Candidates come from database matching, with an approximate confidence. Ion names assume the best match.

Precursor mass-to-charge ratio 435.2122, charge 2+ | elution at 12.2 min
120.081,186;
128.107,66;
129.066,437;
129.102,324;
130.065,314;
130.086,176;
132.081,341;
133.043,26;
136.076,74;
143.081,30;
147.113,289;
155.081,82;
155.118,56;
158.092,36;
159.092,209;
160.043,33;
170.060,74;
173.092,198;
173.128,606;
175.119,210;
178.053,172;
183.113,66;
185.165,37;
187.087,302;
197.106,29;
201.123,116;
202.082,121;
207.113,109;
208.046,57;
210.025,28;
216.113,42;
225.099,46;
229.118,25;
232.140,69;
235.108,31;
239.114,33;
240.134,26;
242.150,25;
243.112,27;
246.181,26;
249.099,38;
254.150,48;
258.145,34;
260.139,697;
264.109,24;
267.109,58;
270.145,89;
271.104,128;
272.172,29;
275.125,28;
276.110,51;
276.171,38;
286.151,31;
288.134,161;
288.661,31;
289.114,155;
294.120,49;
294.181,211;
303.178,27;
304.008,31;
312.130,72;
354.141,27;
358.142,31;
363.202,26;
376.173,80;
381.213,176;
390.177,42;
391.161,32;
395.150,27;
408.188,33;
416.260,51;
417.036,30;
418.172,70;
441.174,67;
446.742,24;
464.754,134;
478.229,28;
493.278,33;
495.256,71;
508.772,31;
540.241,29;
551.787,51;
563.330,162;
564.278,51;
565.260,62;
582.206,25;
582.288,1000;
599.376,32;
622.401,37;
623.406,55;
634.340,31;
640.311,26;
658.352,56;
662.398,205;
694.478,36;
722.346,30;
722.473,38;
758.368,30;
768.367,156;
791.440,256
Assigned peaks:
147.113	y1 +K
294.181	y2 +F
381.213	y3 +S
495.256	y4 +N
582.288	y5 +S
768.367	y6 +W
288.134	b2 +TW
129.102	y1-H2O
130.086	y1-NH3
276.171	y2-H2O
363.202	y3-H2O
478.229	y4-NH3
564.278	y5-H2O
565.260	y5-NH3
376.173	y6-NH3++
260.139	a2
271.104	int SNS-H2O
289.114	int SNS
120.081	immonium F
159.092	immonium W
Assignment: TWSNSFK
Match probability: 99%
Next best: n/a
Molecular formula: C40H56N10O12 | Calculated monoisotopic mass: 868.4079 Da | Mass error: +2.2 ppm | Bond coverage: 6 of 6 | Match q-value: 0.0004 | Protein's organism: Homo sapiens | Observed mass: 868.410 Da | Stretches of unproven order: none
Probable co-eluting peptide: TVSSHEVFLQR (3+), giving y1 175.119, b2 201.123, y2 303.178, y3 416.260, y4 563.330, y5 662.398, y6 791.440

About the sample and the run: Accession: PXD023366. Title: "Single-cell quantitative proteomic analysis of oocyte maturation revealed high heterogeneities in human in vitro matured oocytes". This one is from Homo sapiens. Recorded for this sample: material: oocyte (single cell); time: metaphase II; treatment: in vitro maturation. Digestion: trypsin. Recorded with HCD fragmentation (instrument: Q Exactive HF).